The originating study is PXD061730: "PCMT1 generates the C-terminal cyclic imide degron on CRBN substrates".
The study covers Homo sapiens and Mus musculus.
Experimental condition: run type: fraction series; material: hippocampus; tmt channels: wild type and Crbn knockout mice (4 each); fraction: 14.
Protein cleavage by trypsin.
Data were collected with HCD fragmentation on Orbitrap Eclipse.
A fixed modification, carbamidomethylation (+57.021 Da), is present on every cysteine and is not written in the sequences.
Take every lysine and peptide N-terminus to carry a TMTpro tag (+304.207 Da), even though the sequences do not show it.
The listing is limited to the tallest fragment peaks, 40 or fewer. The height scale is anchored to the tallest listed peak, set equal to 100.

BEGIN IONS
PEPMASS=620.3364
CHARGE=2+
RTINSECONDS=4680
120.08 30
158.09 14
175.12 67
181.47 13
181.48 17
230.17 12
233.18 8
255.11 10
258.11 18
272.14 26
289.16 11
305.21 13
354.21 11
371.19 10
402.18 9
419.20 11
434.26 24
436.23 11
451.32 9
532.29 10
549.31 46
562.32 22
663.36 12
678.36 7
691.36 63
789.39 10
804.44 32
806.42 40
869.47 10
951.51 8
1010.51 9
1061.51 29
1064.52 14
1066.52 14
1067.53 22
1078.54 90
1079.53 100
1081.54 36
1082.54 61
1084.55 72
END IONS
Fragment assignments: immonium F (120.08), y1-NH3 (158.09), y1 (175.12), int QE (258.11), y2-NH3 (272.14), y2 (289.16), intact tag (305.21), int QEL (371.19), y3-NH3 (419.20), b1 (434.26), y3 (436.23), y4-NH3 (532.29), y4 (549.31), b2 (562.32), a3 (663.36), y5 (678.36), b3 (691.36), y6-NH3 (789.39), b4 (804.44), y6 (806.42), b5 (951.51)
Putative IDs:
#1 EQELFNR 99%
Modifications: only the fixed ones | Precursor error: +0.2 ppm | Bonds covered: 6 of 6 | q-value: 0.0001 | Observed mass: 1238.658 Da | Order not fixed by the main ion series: none